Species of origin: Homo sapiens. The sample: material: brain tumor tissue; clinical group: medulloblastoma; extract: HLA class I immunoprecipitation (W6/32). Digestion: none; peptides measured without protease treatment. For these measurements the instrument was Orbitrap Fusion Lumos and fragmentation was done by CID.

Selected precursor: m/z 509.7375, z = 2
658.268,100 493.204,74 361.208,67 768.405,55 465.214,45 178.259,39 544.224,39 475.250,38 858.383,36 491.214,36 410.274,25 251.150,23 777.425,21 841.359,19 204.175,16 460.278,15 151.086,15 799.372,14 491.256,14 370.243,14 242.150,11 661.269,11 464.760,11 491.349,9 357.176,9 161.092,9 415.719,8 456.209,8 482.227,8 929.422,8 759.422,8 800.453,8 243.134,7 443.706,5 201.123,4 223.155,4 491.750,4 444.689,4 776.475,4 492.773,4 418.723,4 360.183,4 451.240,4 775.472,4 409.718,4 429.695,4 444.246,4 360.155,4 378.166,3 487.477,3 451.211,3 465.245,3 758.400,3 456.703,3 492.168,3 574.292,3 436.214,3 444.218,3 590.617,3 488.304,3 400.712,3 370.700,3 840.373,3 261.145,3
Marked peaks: 161.092 = y2, 361.208 = y4, 475.250 = y5, 544.224 = b5, 658.268 = b6, 858.383 = b8, 929.422 = b9, 242.150 = y3-H2O, 840.373 = b8-H2O, 841.359 = b8-NH3
Best match: AEDDLNTVAA [90%]
Modified residues: none
Molecular formula: C41H67N11O19
Calculated monoisotopic mass: 1017.4615 Da
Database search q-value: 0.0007
Neutral mass: 1017.460 Da
Stretches of unproven order: A1-L5, T7-V8